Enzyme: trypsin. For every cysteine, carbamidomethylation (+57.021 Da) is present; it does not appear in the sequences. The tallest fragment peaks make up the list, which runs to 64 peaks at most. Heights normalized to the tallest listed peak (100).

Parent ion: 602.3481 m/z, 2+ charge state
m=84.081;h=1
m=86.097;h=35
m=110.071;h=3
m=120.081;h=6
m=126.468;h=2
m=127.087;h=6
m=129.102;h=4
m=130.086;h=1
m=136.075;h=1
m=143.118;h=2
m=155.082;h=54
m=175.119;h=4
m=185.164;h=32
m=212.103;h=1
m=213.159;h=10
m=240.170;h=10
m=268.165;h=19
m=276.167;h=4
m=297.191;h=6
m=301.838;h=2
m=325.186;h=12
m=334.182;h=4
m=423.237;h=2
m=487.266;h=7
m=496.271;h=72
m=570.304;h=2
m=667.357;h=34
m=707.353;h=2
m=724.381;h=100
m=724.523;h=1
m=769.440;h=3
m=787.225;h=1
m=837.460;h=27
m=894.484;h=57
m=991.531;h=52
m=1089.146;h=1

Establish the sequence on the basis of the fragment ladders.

The 2+ precursor ion, m/z 602.3481, has neutral mass 1202.682 Da.

The y series is read from the C-terminus and starts from water plus a proton (19.018):
y1 175.119: +156.101 = R
y2 276.167: +101.048 = T
y3 423.237: +147.070 = F
y4 570.304: +147.067 = F
y5 667.357: +97.053 = P
y6 724.381: +57.024 = G
y7 837.460: +113.079 = L/I
y8 894.484: +57.024 = G
y9 991.531: +97.047 = P
The whole peptide (MH+) lies 212.16 above the last y ion, matching a gap, perhaps L/I + V

The steps fix [212.16]PGLGPFFTR, where a mass stands for residues that they leave open. Each L may be isoleucine.

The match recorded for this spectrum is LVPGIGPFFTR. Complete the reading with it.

212.16 = LV (calculated 212.152)
The peptide's calculated mass is 1202.681 Da.

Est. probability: 0.99
Explained peaks:
- y1+, 175.119
- y2+, 276.167
- y3+, 423.237
- y4+, 570.304
- y5+, 667.357
- y5++, 334.182
- y6+, 724.381
- y7+, 837.460
- y8+, 894.484
- y9+, 991.531
- y9++, 496.271
- b2+, 213.159
- y6-NH3+, 707.353
- y9-H2O++, 487.266
- a2+, 185.164
- internal-PG-CO, 127.087
- internal-PG, 155.082
- internal-PGI, 268.165
- internal-PGIG, 325.186
- Imm-L/I, 86.097
- Imm-F, 120.081